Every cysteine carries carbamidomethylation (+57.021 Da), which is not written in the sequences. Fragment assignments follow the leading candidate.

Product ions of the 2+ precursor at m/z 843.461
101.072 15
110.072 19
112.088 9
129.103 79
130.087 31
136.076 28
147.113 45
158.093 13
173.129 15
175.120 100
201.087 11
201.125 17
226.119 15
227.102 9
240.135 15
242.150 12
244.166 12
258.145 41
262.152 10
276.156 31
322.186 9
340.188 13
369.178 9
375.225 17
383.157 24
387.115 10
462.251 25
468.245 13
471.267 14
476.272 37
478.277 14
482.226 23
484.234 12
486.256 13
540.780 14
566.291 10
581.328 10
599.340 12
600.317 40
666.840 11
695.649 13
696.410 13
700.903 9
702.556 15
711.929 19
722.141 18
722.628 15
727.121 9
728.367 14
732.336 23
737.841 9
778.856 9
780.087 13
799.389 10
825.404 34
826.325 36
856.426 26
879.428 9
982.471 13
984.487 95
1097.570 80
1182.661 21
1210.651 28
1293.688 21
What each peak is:
* 147.113 = y1
* 276.156 = y2
* 375.225 = y3
* 476.272 = y4
* 471.267 = b4
* 600.317 = b5
* 728.367 = b6
* 856.426 = b7
* 984.487 = b8
* 1097.570 = b9
* 1210.651 = b10
* 129.103 = y1-H2O
* 130.087 = y1-NH3
* 258.145 = y2-H2O
* 484.234 = b8-NH3^2+
* 540.780 = b9-NH3^2+
* 1293.688 = b11-H2O
* 1182.661 = a10
* 101.072 = immonium Q
* 112.088 = immonium R-NH3
Top hit: RSQVEQQQLITVEK
Certainty: 0.99
Mods: none
Intensity explained: 48%
Cleavages seen: 10 of 13
Neutral mass: 1684.907 Da

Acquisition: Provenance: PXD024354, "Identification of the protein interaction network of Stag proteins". This sample is of Homo sapiens origin. The study maps chromatin-bound STAG1 (SA1) interaction partners in HCT116 cells with and without acute auxin-induced RAD21 (cohesin) degradation. SA1 immunoprecipitations from untreated, auxin-treated, control siRNA and SA1 siRNA cells, plus IgG mock pulldowns, were compared by label-free quantification in three biological replicates. The sample: strain: HCT116 RAD21-mAID-mClover OsTIR1; material: chromatin-bound protein immunoprecipitate. The digestion used trypsin. Instrument used: Q Exactive. Note that fragments of known charge are reported as if singly charged.